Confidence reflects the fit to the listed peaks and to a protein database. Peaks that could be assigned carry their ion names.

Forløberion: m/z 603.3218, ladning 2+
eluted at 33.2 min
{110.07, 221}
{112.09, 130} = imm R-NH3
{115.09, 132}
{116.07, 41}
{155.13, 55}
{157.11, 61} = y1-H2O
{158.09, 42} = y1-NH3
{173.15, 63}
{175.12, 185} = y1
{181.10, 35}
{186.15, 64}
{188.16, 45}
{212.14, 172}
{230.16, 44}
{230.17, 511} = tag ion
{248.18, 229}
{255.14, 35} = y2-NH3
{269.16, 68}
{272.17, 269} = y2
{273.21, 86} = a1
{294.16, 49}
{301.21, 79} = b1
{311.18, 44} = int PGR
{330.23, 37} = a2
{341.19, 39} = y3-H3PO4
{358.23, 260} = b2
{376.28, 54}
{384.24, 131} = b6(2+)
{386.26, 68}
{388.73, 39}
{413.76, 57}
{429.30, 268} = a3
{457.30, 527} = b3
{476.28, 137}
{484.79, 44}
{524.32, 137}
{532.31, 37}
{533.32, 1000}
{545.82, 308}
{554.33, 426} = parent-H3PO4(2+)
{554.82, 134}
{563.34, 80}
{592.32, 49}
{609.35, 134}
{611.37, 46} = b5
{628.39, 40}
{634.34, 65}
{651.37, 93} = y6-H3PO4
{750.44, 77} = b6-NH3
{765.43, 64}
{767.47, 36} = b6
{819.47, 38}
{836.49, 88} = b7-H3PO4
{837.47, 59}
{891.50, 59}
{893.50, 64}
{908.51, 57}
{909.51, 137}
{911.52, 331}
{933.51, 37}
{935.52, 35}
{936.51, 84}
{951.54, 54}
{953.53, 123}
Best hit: (+229.16)-AGVPGRS(+79.97)PR
Estimated probability: 0.99
PTMs: a TMT 6/10/11-plex tag on the N-terminus and phosphorylation on S7
Theoretical neutral mass: 1204.6281 Da
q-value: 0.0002
Protein: Zinc finger translocation-associated protein (ZFTA, C9JLR9)
Protein positions: 402-410
Neutral mass: 1204.629 Da

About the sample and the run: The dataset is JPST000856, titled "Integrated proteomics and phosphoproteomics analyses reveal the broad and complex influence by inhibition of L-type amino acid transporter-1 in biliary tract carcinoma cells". The sample was taken from Homo sapiens. The enzyme used for digestion was trypsin. Instrument: Q Exactive.